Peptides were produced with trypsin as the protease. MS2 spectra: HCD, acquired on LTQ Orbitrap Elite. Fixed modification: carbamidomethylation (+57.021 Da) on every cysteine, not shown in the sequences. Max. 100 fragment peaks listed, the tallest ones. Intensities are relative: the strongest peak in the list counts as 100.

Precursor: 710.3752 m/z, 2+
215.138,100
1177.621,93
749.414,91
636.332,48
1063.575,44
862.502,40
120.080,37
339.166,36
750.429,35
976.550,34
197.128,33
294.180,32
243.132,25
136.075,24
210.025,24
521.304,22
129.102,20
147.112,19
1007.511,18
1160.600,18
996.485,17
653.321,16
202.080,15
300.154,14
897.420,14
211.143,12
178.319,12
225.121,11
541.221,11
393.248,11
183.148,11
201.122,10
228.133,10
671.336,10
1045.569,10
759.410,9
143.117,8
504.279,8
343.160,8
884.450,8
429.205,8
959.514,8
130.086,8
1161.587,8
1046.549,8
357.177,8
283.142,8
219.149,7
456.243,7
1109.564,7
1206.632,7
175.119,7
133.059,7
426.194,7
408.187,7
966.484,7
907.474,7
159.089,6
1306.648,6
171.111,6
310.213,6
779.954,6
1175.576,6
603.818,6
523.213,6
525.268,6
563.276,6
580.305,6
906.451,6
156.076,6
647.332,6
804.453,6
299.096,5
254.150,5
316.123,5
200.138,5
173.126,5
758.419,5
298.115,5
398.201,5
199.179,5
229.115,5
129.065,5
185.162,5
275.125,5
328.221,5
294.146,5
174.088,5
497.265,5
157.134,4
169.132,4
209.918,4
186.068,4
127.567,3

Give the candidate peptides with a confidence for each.
EINSNILDQVFK
Certainty: very high, 99%

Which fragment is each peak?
[(215.138, "a2"), (1177.621, "y10"), (749.414, "y6"), (636.332, "y5"), (1063.575, "y9"), (862.502, "y7"), (120.080, "Imm-F"), (339.166, "b3-H2O"), (976.550, "y8"), (294.180, "y2"), (243.132, "b2"), (521.304, "y4"), (129.102, "y1-H2O"), (147.112, "y1"), (1160.600, "y10-NH3"), (653.321, "b6-H2O"), (202.080, "int(NS)"), (225.121, "b2-H2O"), (541.221, "b5-NH3"), (393.248, "y3"), (201.122, "int(LD-CO)"), (228.133, "int(IN)"), (671.336, "b6"), (1045.569, "y9-H2O"), (504.279, "y4-NH3"), (343.160, "int(DQV)"), (429.205, "int(INSN)"), (959.514, "y8-NH3"), (130.086, "y1-NH3"), (1046.549, "y9-NH3"), (357.177, "b3"), (456.243, "int(NILD)"), (426.194, "b4-H2O"), (580.305, "y10-H2O++"), (316.123, "int(NSN)"), (200.138, "int(IN-CO)"), (298.115, "int(NSN-H2O)"), (229.115, "int(LD)"), (174.088, "int(NS-CO)")]

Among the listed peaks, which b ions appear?
b2, b3 and b6.

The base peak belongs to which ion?
Identity of m/z 215.138: a2 - the first 2 residues (EI), charge 1+, minus CO.

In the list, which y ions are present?
y1, y2, y3, y4, y5, y6, y7, y8, y9 and y10.

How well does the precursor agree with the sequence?
Calculated m/z: 710.3775; error: -3.3 ppm.